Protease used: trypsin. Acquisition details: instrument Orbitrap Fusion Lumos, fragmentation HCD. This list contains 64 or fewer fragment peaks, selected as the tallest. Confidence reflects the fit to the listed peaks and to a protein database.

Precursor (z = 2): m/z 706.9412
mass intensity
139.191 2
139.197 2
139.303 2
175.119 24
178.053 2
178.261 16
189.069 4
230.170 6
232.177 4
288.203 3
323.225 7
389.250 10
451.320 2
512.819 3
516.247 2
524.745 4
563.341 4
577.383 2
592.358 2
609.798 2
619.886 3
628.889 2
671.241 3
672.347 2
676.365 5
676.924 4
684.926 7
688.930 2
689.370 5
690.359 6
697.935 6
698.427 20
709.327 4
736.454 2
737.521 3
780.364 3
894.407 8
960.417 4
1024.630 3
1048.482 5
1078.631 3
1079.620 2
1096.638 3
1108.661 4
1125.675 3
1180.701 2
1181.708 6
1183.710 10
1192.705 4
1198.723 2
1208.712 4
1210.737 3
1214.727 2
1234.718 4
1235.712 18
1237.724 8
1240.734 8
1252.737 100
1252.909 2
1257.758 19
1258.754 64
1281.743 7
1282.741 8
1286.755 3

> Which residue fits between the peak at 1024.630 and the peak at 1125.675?
Difference 101.045, in line with threonine (T) (residue mass 101.048).

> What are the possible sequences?
[+304.2071]-K[+304.2071]GTETLR, probability 90%

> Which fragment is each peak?
175.12 -> y1, 288.20 -> y2, 389.25 -> y3, 512.82 -> b4++, 563.34 -> b5++, 619.89 -> b6++, 676.37 -> y6, 697.94 -> prec-H2O++, 698.43 -> prec-NH3++, 737.52 -> b1, 1024.63 -> b4, 1108.66 -> b5-NH3, 1125.68 -> b5

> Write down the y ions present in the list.
y1, y2, y3 and y6.